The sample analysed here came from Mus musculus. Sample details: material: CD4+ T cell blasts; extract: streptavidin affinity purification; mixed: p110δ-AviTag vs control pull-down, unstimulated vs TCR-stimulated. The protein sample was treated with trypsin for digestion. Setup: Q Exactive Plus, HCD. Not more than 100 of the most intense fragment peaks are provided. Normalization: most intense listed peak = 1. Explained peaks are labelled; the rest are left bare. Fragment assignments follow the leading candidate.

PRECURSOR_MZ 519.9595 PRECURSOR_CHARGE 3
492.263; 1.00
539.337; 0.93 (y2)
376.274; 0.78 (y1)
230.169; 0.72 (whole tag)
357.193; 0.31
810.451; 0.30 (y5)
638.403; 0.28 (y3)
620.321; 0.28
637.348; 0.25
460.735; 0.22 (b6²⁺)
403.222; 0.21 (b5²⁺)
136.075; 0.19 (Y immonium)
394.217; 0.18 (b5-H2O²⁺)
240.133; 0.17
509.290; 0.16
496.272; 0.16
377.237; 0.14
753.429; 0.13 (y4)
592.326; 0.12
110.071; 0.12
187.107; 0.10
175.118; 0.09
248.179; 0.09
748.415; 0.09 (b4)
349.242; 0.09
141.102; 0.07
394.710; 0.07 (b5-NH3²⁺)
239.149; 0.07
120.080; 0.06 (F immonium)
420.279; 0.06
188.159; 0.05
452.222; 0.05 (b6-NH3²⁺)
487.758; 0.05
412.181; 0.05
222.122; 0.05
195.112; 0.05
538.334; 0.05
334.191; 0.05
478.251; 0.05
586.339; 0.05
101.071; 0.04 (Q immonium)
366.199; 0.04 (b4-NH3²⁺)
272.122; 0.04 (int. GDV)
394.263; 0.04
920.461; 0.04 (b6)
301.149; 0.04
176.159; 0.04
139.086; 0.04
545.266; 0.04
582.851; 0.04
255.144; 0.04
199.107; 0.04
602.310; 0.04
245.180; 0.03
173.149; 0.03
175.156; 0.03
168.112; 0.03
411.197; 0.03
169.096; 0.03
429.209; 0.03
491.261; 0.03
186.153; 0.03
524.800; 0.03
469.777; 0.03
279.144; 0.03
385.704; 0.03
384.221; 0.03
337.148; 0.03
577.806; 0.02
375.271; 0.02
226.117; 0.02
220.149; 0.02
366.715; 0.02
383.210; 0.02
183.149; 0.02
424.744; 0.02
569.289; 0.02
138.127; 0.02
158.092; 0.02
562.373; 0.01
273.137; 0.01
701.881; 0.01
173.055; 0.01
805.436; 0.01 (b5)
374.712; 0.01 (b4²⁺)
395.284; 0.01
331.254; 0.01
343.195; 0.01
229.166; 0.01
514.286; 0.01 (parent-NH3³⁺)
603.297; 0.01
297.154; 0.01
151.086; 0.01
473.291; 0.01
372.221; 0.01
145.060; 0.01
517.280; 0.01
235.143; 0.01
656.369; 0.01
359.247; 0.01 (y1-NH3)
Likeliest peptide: FDQK[TMT6plex]GDVYK[TMT6plex], 0.95
Modifications: a TMT 6/10/11-plex tag on K4 and a TMT 6/10/11-plex tag on K9
Chemical formula: C66[13C]8H114N14[15N]2O20
Explained intensity: 47%
Bond coverage: 5 of 8
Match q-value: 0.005
Protein match: Lipoamide acyltransferase component of branched-chain alpha-keto acid dehydrogenase complex, mitochondrial (Dbt, P53395)
Organism: Mus musculus
Residues whose order the peaks leave open: F1-K4